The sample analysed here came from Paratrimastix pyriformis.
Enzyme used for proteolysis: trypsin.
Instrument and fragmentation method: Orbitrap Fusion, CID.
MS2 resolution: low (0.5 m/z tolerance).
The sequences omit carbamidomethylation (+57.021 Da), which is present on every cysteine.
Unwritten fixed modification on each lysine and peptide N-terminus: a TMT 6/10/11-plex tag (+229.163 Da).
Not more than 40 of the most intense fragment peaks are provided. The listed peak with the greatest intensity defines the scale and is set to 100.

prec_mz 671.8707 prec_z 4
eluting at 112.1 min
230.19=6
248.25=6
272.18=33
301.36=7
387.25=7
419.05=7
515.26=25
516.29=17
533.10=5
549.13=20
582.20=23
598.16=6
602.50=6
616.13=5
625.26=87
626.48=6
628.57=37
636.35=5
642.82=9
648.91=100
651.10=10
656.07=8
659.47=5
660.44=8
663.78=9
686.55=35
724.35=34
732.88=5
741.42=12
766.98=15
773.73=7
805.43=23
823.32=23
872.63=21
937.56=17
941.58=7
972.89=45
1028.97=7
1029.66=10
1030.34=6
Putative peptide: TALHLAVEGGHTEVVEALLQDPR (99%)
Molecular formula: C115[13C]4H195N32[15N]O37
Error: +1.5 ppm
Share of listed intensity explained: 71%
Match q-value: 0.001
Protein: 2-phosphoglycerate kinase (PAPYR_7519, A0ABQ8UCX0)
Protein positions: 118-140
Neutral mass: 2683.454 Da
Ion assignments:
230.19=6 [?]
248.25=6 [?]
272.18=33 [y2]
301.36=7 [?]
387.25=7 [y3]
419.05=7 [?]
515.26=25 [y4]
516.29=17 [?]
533.10=5 [?]
549.13=20 [b14+++]
582.20=23 [b15+++]
598.16=6 [?]
602.50=6 [?]
616.13=5 [?]
625.26=87 [b16+++]
626.48=6 [?]
628.57=37 [?]
636.35=5 [?]
642.82=9 [?]
648.91=100 [b17+++]
651.10=10 [?]
656.07=8 [?]
659.47=5 [?]
660.44=8 [?]
663.78=9 [?]
686.55=35 [b18+++]
724.35=34 [y20+++ or b19+++]
732.88=5 [?]
741.42=12 [y6]
766.98=15 [b20+++]
773.73=7 [?]
805.43=23 [b21+++]
823.32=23 [b14++]
872.63=21 [b15++]
937.56=17 [?]
941.58=7 [y8]
972.89=45 [b17++]
1028.97=7 [b18++]
1029.66=10 [?]
1030.34=6 [?]